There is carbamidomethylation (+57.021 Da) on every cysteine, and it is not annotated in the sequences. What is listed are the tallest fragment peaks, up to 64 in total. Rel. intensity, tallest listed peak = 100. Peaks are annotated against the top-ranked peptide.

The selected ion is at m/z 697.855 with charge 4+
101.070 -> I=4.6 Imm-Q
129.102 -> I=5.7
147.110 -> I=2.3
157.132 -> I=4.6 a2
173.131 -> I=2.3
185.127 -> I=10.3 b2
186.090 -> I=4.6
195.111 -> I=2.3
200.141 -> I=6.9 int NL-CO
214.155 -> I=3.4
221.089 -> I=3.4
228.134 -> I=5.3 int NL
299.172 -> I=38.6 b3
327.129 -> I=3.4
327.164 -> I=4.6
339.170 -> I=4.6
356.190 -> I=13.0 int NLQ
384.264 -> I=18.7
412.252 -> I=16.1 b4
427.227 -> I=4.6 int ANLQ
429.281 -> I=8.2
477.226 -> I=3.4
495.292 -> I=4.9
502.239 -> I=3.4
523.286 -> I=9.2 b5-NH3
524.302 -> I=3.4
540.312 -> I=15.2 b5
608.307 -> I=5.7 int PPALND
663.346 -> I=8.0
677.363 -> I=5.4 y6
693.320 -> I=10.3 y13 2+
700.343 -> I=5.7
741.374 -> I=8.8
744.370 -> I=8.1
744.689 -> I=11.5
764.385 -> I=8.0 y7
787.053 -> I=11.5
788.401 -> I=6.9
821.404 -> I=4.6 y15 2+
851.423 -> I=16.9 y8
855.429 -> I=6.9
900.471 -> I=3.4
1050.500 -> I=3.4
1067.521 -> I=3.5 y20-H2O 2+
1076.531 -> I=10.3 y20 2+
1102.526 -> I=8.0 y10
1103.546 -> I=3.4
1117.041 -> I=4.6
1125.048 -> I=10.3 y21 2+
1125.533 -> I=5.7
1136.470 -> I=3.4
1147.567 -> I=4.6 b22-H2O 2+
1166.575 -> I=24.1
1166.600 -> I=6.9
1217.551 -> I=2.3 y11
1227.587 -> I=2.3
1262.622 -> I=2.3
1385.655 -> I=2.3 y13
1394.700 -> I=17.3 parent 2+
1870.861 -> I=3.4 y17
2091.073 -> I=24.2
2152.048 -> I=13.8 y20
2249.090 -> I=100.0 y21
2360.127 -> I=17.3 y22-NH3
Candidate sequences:
#1 LANLQPPALNDQKPADNHSSTVSSQR (0.99)
Modifications: none; Monoisotopic mass: 2787.3900 Da; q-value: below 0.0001; Measured neutral mass: 2787.391 Da

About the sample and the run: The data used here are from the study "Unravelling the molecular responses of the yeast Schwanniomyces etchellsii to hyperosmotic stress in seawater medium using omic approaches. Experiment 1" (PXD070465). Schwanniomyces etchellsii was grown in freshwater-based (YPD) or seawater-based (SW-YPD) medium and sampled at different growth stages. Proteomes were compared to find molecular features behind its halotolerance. The sample: organism: Schwanniomyces etchellsii; strain: CECT 11406; material: yeast cells. Proteolysis: trypsin. The measurements were made on TripleTOF 6600+.